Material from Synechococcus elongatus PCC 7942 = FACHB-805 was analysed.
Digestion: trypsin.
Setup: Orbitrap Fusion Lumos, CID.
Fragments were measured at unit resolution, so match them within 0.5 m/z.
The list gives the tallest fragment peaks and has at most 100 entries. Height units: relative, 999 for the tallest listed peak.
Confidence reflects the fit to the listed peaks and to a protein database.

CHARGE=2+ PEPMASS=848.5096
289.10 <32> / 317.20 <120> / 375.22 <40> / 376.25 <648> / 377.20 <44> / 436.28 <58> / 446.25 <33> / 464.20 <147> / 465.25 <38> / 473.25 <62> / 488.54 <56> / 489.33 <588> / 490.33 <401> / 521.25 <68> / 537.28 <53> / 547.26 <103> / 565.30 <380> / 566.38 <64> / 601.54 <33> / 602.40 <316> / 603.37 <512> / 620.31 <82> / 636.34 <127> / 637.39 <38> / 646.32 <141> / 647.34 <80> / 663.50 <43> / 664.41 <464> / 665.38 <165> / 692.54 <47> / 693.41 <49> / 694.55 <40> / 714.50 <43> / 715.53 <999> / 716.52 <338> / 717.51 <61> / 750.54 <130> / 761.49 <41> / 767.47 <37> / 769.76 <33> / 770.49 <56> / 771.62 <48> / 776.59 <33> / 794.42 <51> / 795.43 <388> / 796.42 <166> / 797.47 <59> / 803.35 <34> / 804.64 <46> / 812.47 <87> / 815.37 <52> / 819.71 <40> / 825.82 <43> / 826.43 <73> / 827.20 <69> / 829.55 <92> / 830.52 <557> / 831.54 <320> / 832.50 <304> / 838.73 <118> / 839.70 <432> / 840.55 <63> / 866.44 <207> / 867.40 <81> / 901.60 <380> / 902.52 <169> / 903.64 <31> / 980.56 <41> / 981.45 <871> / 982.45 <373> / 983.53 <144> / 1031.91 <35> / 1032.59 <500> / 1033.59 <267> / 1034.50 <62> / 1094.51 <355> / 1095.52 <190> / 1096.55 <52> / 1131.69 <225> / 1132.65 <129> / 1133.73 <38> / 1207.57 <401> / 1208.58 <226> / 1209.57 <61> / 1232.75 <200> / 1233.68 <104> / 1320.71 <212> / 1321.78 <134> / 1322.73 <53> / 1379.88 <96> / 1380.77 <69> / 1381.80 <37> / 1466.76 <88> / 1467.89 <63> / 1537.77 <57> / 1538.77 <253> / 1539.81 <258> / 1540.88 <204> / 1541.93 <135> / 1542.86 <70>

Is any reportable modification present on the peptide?
Yes. On the peptide: a TMT 6/10/11-plex tag on the N-terminus and a TMT 6/10/11-plex tag on K11.

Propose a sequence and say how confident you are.
#1 [TMT6plex]-SFTVMADLILK[TMT6plex] (secure)

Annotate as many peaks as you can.
376.25 y1
489.33 y2
602.40 y3
715.53 y4
830.52 y5
901.60 y6
1032.59 y7
1131.69 y8
1232.75 y9
1379.88 y10
317.20 b1
464.20 b2
565.30 b3
664.41 b4
795.43 b5
866.44 b6
981.45 b7
1094.51 b8
1207.57 b9
1320.71 b10
812.47 y5-H2O
446.25 b2-H2O
547.26 b3-H2O
646.32 b4-H2O
289.10 a1
436.28 a2
537.28 a3
636.34 a4
767.47 a5
839.70 prec-H2O²⁺
377.20 y1+i
465.25 b2+i
665.38 b4+i
716.52 y4+i
796.42 b5+i
831.54 y5+i
867.40 b6+i
902.52 y6+i
982.45 b7+i
1033.59 y7+i
1095.52 b8+i
1132.65 y8+i
1208.58 b9+i
1233.68 y9+i
1321.78 b10+i
1380.77 y10+i

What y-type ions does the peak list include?
y1, y2, y3, y4, y5, y6, y7, y8, y9 and y10.

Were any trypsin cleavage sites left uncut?
Zero.

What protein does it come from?
Photosystem I assembly protein Ycf3 (ycf3, Q31KR8), residues 14 to 24.